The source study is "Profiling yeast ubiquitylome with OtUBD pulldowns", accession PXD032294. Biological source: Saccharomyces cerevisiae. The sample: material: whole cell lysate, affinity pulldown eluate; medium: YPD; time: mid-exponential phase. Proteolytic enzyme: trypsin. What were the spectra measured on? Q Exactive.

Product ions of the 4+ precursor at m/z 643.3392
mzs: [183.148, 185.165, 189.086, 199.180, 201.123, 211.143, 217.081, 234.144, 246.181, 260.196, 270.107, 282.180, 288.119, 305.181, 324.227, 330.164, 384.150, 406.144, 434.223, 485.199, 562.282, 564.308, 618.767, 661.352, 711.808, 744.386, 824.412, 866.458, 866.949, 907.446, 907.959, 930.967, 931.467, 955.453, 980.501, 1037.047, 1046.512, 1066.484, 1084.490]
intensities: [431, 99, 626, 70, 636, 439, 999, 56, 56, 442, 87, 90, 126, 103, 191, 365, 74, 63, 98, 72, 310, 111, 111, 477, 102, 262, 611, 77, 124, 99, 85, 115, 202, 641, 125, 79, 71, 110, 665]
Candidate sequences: {"SEAPLIVEGHRPPKEWPSQGDIK": "90%"}
Molecular formula: C115H180N32O35
Calculated mass: 2569.3289 Da
Share of listed intensity explained: 36%
Cleavages seen: 7 of 22
Organism: Saccharomyces cerevisiae
Observed mass: 2569.328 Da
Residues whose order the peaks leave open: S1-E2, P4-L5, E8-W16, P17-D21, I22-K23
Peak labels: {"a2": 189.086, "b2": 217.081, "y2": 260.196, "b3-H2O": 270.107, "int(APL)": 282.180, "b3": 288.119, "int(PLI)": 324.227, "int(PSQGD)": 485.199, "y7": 744.386, "y16 2+": 930.967, "y16 2+ iso1": 931.467, "y17 2+": 980.501, "y18 2+": 1037.047}